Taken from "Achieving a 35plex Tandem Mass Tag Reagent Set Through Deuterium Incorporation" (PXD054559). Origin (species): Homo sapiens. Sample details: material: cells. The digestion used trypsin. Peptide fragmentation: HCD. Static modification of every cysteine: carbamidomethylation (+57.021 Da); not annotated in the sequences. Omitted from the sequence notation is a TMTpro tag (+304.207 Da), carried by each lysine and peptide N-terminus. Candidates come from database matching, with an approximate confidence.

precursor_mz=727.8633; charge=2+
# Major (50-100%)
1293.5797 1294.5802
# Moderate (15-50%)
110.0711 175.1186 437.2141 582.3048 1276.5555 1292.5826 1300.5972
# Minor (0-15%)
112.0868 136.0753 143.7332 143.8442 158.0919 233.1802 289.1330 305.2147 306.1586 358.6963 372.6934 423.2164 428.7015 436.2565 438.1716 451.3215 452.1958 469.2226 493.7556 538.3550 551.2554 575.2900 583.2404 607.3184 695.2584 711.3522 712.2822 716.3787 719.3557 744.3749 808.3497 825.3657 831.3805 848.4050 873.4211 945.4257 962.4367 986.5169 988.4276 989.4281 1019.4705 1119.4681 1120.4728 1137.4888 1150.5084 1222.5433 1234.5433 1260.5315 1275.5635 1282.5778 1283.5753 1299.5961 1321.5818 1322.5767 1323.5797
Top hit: MGNHELYMR (confidence 99%)
Precursor error: -0.7 ppm; Intensity explained: 40%; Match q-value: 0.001; Measured neutral mass: 1453.712 Da; Residues whose order the peaks leave open: none
Peak annotations:
175.1186: y1 +R
306.1586: y2 +M
469.2226: y3 +Y
582.3048: y4 +L
711.3522: y5 +E
848.4050: y6 +H
962.4367: y7 +N
1019.4705: y8 +G
436.2565: b1 +M
607.3184: b3 +GN
744.3749: b4 +H
372.6934: b4^2+
873.4211: b5 +E
437.2141: b5^2+
986.5169: b6 +L
493.7556: b6^2+
575.2900: b7^2+ +Y
158.0919: y1-NH3
289.1330: y2-NH3
452.1958: y3-NH3
831.3805: y6-NH3
945.4257: y7-NH3
428.7015: b5-NH3^2+
716.3787: a4
719.3557: parent-NH3^2+
438.1716: int. GNHE
110.0711: imm. H
112.0868: imm. R-NH3
136.0753: imm. Y
305.2147: tag ion